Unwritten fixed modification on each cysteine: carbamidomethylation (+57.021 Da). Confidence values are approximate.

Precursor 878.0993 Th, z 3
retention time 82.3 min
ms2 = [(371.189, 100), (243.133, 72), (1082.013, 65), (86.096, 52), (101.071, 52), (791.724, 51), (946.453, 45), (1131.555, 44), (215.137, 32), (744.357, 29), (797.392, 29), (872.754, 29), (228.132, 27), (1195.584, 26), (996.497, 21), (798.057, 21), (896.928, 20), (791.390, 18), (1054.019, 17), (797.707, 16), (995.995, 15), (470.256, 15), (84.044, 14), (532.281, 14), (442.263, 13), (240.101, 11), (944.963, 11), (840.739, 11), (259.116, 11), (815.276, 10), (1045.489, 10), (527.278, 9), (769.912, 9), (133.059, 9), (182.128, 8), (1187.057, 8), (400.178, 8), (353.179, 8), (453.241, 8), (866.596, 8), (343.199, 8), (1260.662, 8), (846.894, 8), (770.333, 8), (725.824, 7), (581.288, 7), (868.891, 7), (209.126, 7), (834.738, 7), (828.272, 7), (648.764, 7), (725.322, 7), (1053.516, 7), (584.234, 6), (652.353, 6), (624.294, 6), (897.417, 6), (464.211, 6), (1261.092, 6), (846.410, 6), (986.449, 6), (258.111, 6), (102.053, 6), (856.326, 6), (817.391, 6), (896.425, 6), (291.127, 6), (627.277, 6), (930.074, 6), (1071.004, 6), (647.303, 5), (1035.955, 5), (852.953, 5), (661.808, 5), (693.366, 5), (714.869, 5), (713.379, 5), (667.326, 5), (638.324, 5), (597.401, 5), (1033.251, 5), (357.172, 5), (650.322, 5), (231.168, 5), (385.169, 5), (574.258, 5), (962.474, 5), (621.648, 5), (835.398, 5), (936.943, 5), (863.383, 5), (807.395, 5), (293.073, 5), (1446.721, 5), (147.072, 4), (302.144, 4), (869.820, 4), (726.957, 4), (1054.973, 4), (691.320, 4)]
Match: IEQVGDVVTLEQLAEQNPDGSNVR with a sodium ion in place of a proton (+21.982 Da) (unlocalised)
Estimated probability: 0.90
From protein: Large ribosomal subunit protein eL18 (rpl18A, I3R8A5)
Residues: 90-113
Taxon: Haloferax mediterranei
Neutral mass: 2631.276 Da
Ion assignments:
imm(E-H2O) 84.044
imm(L/I) 86.096
imm(Q) 101.071
imm(E) 102.053
a2 215.137
int. QV 228.132
b2 243.133
a3 343.199
b3-H2O 353.179
int. EQV 357.172
b3 371.189
int. QVGD 400.178
a4 442.263
b4-NH3 453.241
int. E[Cation:Na]QLA 464.211
b4 470.256
b5 527.278
y5 532.281
b6-H2O 624.294
y6 647.303
y12++ 650.322
y7 744.357
y15++ 846.410
y16++ 896.928
y17++ 946.453
y9 986.449
y18++ 995.995
y18++ isotope 996.497
y19++ 1053.516
y20++ 1082.013
y21++ 1131.555
y22-NH3++ 1187.057
y22++ 1195.584
b13 1446.721

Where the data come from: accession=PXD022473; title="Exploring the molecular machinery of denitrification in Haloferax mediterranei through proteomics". Organism(s): Haloferax mediterranei ATCC 33500. The study characterises the membrane proteome of the haloarchaeon Haloferax mediterranei grown anaerobically with nitrate (denitrifying conditions). Membranes were solubilised with Triton X-100 into micelles, which were enriched for denitrification enzymes by two anion-exchange chromatography steps, and the crude extract and eluates were analysed by LC-MS/MS. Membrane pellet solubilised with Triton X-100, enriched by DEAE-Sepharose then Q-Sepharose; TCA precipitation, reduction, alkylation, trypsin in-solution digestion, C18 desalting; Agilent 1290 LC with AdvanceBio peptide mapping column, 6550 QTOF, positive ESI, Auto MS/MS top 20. The peptides come from proteins digested with trypsin. Spectra were acquired by CID fragmentation.